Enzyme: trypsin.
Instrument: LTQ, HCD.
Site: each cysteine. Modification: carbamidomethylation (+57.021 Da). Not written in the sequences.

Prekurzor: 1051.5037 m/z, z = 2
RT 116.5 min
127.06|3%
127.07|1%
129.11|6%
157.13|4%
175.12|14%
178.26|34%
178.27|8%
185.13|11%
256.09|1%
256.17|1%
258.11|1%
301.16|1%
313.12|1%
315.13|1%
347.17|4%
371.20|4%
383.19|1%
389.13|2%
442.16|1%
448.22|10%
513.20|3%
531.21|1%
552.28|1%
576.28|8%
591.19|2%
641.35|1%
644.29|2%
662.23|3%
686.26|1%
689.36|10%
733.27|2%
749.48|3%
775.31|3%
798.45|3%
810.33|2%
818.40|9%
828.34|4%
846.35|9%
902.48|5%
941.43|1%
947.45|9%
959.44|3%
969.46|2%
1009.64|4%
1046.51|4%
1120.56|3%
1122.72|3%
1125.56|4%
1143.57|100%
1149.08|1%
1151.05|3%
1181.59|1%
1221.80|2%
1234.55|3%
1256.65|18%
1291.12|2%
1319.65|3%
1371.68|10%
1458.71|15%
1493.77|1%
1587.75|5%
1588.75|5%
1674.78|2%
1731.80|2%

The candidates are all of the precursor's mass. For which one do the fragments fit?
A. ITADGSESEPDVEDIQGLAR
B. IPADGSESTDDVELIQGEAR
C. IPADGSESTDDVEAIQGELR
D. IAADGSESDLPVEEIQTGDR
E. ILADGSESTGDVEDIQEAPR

Best fit: D
b and y ions matched in the spectrum: 1 for A, 1 for B, 1 for C, 21 for D and 1 for E.

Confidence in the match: high, 99%
Peaks accounted for: 157.13 -> a2 | 175.12 -> y1 | 185.13 -> b2 | 256.17 -> b3 | 258.11 -> internal-AAD | 315.13 -> internal-AADG | 347.17 -> y3 | 371.20 -> b4 | 389.13 -> internal-DGSE | 448.22 -> y4 | 576.28 -> y5 | 644.29 -> b7 | 689.36 -> y6 | 818.40 -> y7 | 828.34 -> b9-H2O | 846.35 -> b9 | 941.43 -> b10-H2O | 947.45 -> y8 | 959.44 -> b10 | 1046.51 -> y9 | 1125.56 -> y10-H2O | 1143.57 -> y10 | 1256.65 -> y11 | 1371.68 -> y12 | 1458.71 -> y13 | 1587.75 -> y14 | 1588.75 -> y14 isotope | 1674.78 -> y15 | 1731.80 -> y16